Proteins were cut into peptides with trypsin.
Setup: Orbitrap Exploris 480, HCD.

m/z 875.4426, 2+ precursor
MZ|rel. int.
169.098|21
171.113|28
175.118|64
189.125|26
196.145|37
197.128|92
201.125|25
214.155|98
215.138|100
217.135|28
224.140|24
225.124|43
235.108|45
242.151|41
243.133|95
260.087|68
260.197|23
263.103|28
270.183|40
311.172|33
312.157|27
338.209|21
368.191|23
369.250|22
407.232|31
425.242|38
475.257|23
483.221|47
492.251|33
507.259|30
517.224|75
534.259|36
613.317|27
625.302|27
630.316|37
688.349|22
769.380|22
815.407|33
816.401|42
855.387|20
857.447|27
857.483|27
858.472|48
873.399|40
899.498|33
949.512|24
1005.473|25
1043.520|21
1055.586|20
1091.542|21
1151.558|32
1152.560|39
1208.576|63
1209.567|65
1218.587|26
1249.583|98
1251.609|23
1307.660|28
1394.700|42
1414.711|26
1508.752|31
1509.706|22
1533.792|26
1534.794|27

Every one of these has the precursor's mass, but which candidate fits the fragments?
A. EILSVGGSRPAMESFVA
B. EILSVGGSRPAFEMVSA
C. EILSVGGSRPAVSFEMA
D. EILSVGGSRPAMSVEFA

The answer is A. Matched b and y ions: 8 for A, 6 for B, 6 for C and 6 for D.

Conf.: very high
Ions assigned: 215.138 = a2 | 243.133 = b2 | 1208.576 = y12 | 225.124 = b2-H2O | 1394.700 = y14 | 1152.560 = y11 M+1 | 425.242 = b4-H2O | 534.259 = y5-H2O | 899.498 = b9 | 1151.558 = y11 | 171.113 = y2-H2O | 1307.660 = y13 | 1414.711 = b14 | 189.125 = y2 | 338.209 = b3-H2O